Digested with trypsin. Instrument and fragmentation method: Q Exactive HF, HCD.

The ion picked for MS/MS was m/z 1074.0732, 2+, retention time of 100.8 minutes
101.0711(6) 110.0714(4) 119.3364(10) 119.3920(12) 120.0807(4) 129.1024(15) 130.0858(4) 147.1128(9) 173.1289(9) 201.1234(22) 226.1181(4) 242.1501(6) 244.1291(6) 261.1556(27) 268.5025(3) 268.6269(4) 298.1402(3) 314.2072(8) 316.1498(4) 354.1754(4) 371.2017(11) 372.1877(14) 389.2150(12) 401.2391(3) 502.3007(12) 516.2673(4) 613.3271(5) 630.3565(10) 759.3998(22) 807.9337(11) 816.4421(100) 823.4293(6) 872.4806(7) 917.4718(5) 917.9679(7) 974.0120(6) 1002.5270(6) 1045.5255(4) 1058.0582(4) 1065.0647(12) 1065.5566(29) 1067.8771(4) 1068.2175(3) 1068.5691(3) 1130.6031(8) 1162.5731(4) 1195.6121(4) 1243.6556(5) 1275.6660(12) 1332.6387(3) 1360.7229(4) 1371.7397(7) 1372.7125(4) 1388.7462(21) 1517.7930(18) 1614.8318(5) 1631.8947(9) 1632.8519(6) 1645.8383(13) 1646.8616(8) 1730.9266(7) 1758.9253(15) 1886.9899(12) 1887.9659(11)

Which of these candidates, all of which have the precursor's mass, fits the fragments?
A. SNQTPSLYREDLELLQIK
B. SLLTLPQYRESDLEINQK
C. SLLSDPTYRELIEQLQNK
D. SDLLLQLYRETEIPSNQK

SLLSDPTYRELIEQLQNK, candidate C.

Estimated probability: 99%
Interpreted peaks:
ion	m/z
y1 +K	147.1128
y2 +N	261.1556
y3 +Q	389.2150
y4 +L	502.3007
y5 +Q	630.3565
y6 +E	759.3998
y7 +I	872.4806
y13²⁺	816.4421
y15²⁺ +SD	917.4718
y16²⁺ +L	974.0120
b2 +SL	201.1234
b3 +L	314.2072
b4 +S	401.2391
b5 +D	516.2673
b10	1162.5731
b11 +L	1275.6660
b12 +I	1388.7462
b13 +E	1517.7930
b14 +Q	1645.8383
b14²⁺	823.4293
b15 +L	1758.9253
b16 +Q	1886.9899
y1-H2O	129.1024
y1-NH3	130.0858
y2-NH3	244.1291
y3-H2O	371.2017
y3-NH3	372.1877
y13-NH3²⁺	807.9337
a2	173.1289
a15	1730.9266
parent-H2O²⁺	1065.0647
parent-NH3²⁺	1065.5566
internal QL	242.1501
internal LSD-H2O	298.1402
internal LSD	316.1498
Imm-Q	101.0711
y15²⁺+i	917.9679